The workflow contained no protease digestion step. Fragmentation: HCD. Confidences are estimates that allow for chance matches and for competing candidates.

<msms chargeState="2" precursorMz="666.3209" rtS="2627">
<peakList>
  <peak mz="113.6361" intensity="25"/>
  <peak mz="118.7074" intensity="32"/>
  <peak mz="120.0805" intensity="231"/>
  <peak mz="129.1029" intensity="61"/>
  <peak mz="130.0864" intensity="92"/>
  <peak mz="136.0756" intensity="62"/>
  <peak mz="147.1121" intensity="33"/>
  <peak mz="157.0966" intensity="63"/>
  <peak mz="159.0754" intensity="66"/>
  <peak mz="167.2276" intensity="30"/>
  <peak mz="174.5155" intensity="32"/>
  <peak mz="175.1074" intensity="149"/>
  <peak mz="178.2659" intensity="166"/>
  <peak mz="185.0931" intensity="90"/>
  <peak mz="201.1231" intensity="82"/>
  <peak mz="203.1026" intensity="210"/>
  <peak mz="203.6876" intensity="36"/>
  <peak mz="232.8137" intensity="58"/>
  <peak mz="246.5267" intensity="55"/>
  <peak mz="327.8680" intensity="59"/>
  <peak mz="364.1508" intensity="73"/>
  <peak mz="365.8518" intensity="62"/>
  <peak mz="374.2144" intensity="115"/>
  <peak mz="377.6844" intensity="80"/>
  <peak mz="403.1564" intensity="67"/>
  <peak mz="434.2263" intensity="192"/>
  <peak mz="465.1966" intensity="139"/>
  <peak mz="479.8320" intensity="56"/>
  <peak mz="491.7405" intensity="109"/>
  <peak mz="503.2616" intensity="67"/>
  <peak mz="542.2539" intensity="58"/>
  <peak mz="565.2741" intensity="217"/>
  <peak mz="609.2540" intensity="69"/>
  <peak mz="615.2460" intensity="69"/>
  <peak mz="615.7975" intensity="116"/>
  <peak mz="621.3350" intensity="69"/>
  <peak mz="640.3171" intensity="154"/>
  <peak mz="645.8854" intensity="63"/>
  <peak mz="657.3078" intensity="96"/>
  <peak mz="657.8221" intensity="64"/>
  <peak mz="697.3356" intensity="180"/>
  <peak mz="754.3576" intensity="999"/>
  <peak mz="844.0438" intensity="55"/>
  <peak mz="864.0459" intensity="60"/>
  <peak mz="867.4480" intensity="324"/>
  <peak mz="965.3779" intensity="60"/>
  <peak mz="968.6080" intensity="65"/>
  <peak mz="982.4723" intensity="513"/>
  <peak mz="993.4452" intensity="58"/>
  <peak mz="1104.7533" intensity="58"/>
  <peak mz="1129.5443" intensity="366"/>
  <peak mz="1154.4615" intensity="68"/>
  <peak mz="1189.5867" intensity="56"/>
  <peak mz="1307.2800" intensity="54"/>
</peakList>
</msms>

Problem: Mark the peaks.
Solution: y3 = 374.2144, y4 = 503.2616, y5 = 640.3171, y6 = 697.3356, y7 = 754.3576, y7++ = 377.6844, y8 = 867.4480, y8++ = 434.2263, y9 = 982.4723, y9++ = 491.7405, y10 = 1129.5443, y10++ = 565.2741, y11++ = 615.7975, b2 = 203.1026, b4 = 465.1966, b2-H2O = 185.0931, a2 = 175.1074, prec-H2O++ = 657.3078, internal TFD = 364.1508, immonium F = 120.0805

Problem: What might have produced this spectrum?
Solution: TTFDLGGHEQAR (confidence 99%)

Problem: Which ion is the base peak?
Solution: That's y7 at m/z 754.3576, in other words the last 7 residues (GGHEQAR), charge 1+.

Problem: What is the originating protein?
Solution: Small COPII coat GTPase SAR1A (SAR1A, Q9NR31), residues 72 to 83.